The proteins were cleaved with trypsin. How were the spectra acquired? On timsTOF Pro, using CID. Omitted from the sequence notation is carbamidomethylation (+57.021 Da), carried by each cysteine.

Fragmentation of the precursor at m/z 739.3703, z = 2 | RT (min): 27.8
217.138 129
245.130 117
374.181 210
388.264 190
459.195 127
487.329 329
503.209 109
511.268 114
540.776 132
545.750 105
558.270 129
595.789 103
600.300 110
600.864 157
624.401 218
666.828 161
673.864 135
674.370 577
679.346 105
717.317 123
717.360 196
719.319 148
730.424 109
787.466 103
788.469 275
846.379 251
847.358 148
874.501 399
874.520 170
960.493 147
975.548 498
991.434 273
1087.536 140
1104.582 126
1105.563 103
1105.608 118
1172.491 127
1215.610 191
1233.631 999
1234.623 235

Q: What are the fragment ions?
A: a2 at 217.138 | b2 at 245.130 | b3 at 374.181 | y3 at 388.264 | y4 at 487.329 | b4 at 503.209 | b9++ at 545.750 | y5 at 624.401 | y11++ at 673.864 | y6 at 787.466 | y7 at 874.501 | y8 at 975.548 | b8 at 991.434 | y9-NH3 at 1087.536 | y9 at 1104.582 | y10-H2O at 1215.610 | y10 at 1233.631

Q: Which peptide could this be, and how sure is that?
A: MIEETSYHVLQK (0.99)

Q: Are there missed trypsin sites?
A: Zero.

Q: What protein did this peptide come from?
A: UPF0496 protein At3g28290 (At3g28290, P0DI78), residues 368 to 379 (other genes whose proteins hold it: 3).

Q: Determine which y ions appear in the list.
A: y3, y4, y5, y6, y7, y8, y9, y10 and y11.

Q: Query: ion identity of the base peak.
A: m/z 1233.631 is y10: the last 10 residues (EETSYHVLQK), charge 1+.